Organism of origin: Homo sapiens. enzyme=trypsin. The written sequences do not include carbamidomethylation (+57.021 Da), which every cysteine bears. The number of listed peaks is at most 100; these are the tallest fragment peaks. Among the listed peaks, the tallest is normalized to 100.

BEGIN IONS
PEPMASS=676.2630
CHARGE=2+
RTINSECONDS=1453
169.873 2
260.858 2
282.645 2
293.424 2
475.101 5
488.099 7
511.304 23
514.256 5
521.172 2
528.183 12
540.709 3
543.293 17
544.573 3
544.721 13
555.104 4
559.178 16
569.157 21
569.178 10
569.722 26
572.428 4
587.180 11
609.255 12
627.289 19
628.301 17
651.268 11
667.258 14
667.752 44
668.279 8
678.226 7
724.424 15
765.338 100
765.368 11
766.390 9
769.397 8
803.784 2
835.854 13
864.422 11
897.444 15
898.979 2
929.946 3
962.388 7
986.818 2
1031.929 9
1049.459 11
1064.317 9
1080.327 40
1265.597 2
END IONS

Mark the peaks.
488.099: b3
559.178: a4
569.157: b4-H2O
587.180: b4
651.268: y4-NH3
667.258: prec-H2O^2
667.752: prec-NH3^2
668.279: y4
765.338: y5
864.422: y6
1064.317: b7

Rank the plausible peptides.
{"EY[Phospho]DVPY[Phospho]HIR": "98%"}

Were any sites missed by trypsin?
It has none.